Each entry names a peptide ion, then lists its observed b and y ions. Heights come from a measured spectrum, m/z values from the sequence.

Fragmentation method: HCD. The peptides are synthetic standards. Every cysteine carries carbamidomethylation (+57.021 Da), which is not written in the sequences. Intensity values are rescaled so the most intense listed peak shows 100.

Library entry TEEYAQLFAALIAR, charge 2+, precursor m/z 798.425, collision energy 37
-----
175.119 / 66 <y1>
231.098 / 100 <b2>
246.156 / 32 <y2>
360.140 / 24 <b3>
614.398 / 36 <y6>
761.467 / 87 <y7>
874.551 / 43 <y8>
1002.609 / 32 <y9>
1073.647 / 50 <y10>
-----

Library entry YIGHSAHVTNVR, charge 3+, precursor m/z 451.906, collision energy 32
-----
175.119 / 14 <y1>
245.143 / 1 <y4 2+>
274.187 / 4 <y2>
277.155 / 9 <b2>
294.677 / 1 <y5 2+>
334.176 / 1 <b3>
363.206 / 19 <y6 2+>
383.685 / 8 <b7 2+>
388.230 / 11 <y3>
398.725 / 4 <y7 2+>
442.241 / 22 <y8 2+>
489.278 / 67 <y4>
510.770 / 25 <y9 2+>
539.281 / 100 <y10 2+>
540.765 / 1 <b10 2+>
558.267 / 1 <b5>
588.346 / 50 <y5>
595.823 / 23 <y11 2+>
629.304 / 3 <b6>
725.405 / 35 <y6>
766.363 / 4 <b7>
796.442 / 32 <y7>
883.474 / 53 <y8>
1077.555 / 1 <y10>
-----

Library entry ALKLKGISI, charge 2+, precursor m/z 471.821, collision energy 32
-----
132.102 / 50 <y1>
185.128 / 24 <b2>
219.134 / 95 <y2>
313.223 / 6 <b3>
362.758 / 2 <b7 2+>
379.760 / 47 <y7 2+>
406.274 / 6 <b8 2+>
426.307 / 23 <b4>
436.302 / 18 <y8 2+>
517.334 / 37 <y5>
554.402 / 6 <b5>
611.424 / 11 <b6>
630.419 / 64 <y6>
724.508 / 18 <b7>
758.513 / 100 <y7>
811.540 / 12 <b8>
871.598 / 6 <y8>
-----

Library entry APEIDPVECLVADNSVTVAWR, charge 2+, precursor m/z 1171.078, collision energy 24
-----
169.097 / 6 <b2>
175.119 / 16 <y1>
298.140 / 32 <b3>
361.198 / 22 <y2>
411.224 / 19 <b4>
432.235 / 53 <y3>
526.251 / 100 <b5>
531.304 / 11 <y4>
623.304 / 6 <b6>
632.352 / 35 <y5>
722.372 / 18 <b7>
731.420 / 7 <y6>
818.452 / 9 <y7>
851.415 / 26 <b8>
908.457 / 29 <y16 2+>
932.495 / 20 <y8>
965.970 / 5 <y17 2+>
1011.445 / 7 <b9>
1047.522 / 33 <y9>
1118.559 / 75 <y10>
1124.529 / 20 <b10>
1135.560 / 13 <y20 2+>
1217.627 / 35 <y11>
1223.598 / 25 <b11>
1330.711 / 18 <y12>
1409.662 / 7 <b13>
1490.742 / 21 <y13>
1619.785 / 19 <y14>
1815.906 / 31 <y16>
1930.933 / 9 <y17>
-----

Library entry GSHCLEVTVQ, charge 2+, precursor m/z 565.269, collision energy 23
-----
147.076 / 100 <y1>
246.145 / 33 <y2>
282.120 / 1 <b3>
342.642 / 1 <b6 2+>
347.193 / 13 <y3>
392.176 / 1 <b7 2+>
442.150 / 1 <b4>
442.700 / 14 <b8 2+>
446.261 / 4 <y4>
492.234 / 11 <b9 2+>
555.234 / 3 <b5>
684.277 / 11 <b6>
783.345 / 34 <b7>
884.393 / 40 <b8>
983.461 / 56 <b9>
-----

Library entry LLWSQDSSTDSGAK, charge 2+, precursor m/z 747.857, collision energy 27
-----
147.113 / 21 <y1>
227.175 / 24 <b2>
362.203 / 13 <y4>
413.255 / 9 <b3>
477.230 / 6 <y5>
500.287 / 9 <b4>
578.278 / 11 <y6>
634.773 / 58 <y12 2+>
665.310 / 12 <y7>
691.315 / 9 <y13 2+>
752.342 / 38 <y8>
867.369 / 50 <y9>
995.428 / 31 <y10>
1082.460 / 100 <y11>
1268.539 / 53 <y12>
-----

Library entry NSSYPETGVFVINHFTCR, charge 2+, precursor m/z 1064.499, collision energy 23
-----
175.119 / 6 <y1>
202.082 / 6 <b2>
452.178 / 6 <b4>
583.266 / 5 <y4>
720.325 / 5 <y5>
834.368 / 22 <y6>
838.914 / 100 <y14 2+>
920.446 / 20 <y15 2+>
935.411 / 5 <b9>
947.452 / 12 <y7>
963.962 / 21 <y16 2+>
1193.588 / 23 <y9>
1349.678 / 4 <y11>
1676.821 / 16 <y14>
-----